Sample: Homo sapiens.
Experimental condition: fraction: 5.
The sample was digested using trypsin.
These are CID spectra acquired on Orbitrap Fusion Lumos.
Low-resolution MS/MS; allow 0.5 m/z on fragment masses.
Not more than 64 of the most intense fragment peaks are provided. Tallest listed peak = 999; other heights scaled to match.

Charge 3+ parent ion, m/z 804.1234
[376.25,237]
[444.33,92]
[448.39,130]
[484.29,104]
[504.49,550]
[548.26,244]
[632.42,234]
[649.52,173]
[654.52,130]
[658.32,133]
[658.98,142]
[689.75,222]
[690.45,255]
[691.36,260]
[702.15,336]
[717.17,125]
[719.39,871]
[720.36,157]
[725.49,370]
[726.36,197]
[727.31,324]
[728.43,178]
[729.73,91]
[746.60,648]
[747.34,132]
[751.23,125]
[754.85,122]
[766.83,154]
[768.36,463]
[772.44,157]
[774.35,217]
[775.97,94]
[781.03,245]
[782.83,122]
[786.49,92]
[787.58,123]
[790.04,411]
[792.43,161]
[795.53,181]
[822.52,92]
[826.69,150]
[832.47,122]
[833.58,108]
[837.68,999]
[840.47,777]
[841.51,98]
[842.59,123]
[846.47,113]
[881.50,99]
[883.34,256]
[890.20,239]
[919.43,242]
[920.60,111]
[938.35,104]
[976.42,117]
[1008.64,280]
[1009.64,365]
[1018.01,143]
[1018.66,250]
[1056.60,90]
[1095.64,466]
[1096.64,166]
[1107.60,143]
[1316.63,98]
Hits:
1. [+229.1629]-TPEVAPALSPDALSISQQK[+229.1629] (99%)
Modified residues: a TMT 6/10/11-plex tag on the N-terminus and a TMT 6/10/11-plex tag on K19 | Precursor error: -1.5 ppm | Intensity explained: 52% | Bonds covered: 10 of 18 | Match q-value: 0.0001 | Species: Homo sapiens | Neutral mass: 2409.348 Da | Stretches of unproven order: T1-A5, P6-L8, P10-D11, A12-L13
Fragment annotation: [(376.25, "y1"), (504.49, "y2"), (632.42, "y3"), (719.39, "y4"), (832.47, "y5"), (919.43, "y6"), (658.32, "y10(2+)"), (702.15, "y11(2+)"), (842.59, "y14(2+)"), (727.31, "b5"), (1008.64, "b8"), (1095.64, "b9"), (548.26, "b9(2+)"), (654.52, "b11(2+)"), (746.60, "b13(2+)"), (790.04, "b14(2+)"), (846.47, "b15(2+)"), (890.20, "b16(2+)"), (1018.01, "b18(2+)"), (781.03, "b14-H2O(2+)"), (837.68, "b15-H2O(2+)"), (720.36, "y4+i"), (728.43, "b5+i"), (920.60, "y6+i"), (1096.64, "b9+i")]